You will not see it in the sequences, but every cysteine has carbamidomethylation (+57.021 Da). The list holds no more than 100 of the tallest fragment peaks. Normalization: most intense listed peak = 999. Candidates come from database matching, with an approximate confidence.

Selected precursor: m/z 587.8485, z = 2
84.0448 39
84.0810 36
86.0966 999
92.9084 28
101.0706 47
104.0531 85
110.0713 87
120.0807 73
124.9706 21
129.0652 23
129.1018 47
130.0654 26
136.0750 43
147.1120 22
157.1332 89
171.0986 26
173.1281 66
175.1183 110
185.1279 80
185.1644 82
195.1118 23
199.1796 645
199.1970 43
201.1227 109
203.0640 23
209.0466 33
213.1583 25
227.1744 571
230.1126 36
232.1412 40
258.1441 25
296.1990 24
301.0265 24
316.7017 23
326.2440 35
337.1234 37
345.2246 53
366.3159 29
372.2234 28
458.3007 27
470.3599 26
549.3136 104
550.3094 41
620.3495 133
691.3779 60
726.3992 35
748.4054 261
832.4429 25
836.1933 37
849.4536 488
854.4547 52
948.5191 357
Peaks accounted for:
y1 175.1183
y2 232.1412
y3 345.2246
y5 549.3136
y6 620.3495
y7 691.3779
y8 748.4054
y9 849.4536
y10 948.5191
b2 227.1744
b3 326.2440
a2 199.1796
int(GA-CO) 101.0706
int(GA) 129.0652
int(VT-CO) 173.1281
int(LV-CO) 185.1644
int(VT) 201.1227
int(LV) 213.1583
int(TGA) 230.1126
int(VTG) 258.1441
L/I immonium 86.0966
F immonium 120.0807
Best match: ILVTGAAGFIGR (secure)
Chemical formula: C54H91N15O14; Precursor mass error: -3.9 ppm; Order taken from the database: G8-F9

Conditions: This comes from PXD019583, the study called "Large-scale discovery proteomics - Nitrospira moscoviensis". Species of origin: Nitrospira moscoviensis. Recorded for this sample: run type: fraction series; strain: M-1; genome: NZ_CP011801.1; material: cells; medium: NOB mineral salts medium with nitrite; setting: membrane bioreactor, steady state; extract: soluble protein fraction, high pH reversed-phase fractionated; fraction: high pH fraction 8. Protease for the digest: trypsin. Acquisition instrument: Q Exactive.